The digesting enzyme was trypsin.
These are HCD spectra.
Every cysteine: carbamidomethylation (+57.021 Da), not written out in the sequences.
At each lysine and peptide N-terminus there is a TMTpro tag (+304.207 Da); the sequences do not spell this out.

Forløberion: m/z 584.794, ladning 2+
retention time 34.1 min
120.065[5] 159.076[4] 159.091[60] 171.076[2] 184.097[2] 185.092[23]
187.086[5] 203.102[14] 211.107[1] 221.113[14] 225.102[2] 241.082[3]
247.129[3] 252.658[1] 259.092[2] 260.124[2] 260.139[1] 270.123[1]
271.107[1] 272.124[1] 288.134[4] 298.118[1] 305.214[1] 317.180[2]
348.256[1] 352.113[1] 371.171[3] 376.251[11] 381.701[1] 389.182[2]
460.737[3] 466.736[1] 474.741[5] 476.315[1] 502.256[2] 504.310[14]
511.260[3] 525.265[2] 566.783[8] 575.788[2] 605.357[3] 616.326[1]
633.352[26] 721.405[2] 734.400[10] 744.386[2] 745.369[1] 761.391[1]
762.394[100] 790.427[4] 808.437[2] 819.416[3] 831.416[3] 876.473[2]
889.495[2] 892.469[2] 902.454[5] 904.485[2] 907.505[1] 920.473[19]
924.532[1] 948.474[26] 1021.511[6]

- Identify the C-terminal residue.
  T, that is, threonine.

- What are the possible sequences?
  AAADEWTT
Probability: 0.99

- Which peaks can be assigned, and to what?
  {"y1": 120.065, "y2": 221.113, "b1": 376.251, "b4": 633.352, "b5": 762.394, "b6": 948.474, "y2-H2O": 203.102, "y3-H2O": 389.182, "b5-H2O": 744.386, "a1": 348.256, "a4": 605.357, "a5": 734.400, "a6": 920.473, "prec-H2O++": 575.788, "internal WT-CO": 260.139, "internal WT-H2O": 270.123, "internal WT": 288.134, "imm(W)": 159.091, "whole tag": 305.214}

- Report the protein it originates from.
  Titin (Ttn, A2ASS6), residues 26833 to 26840.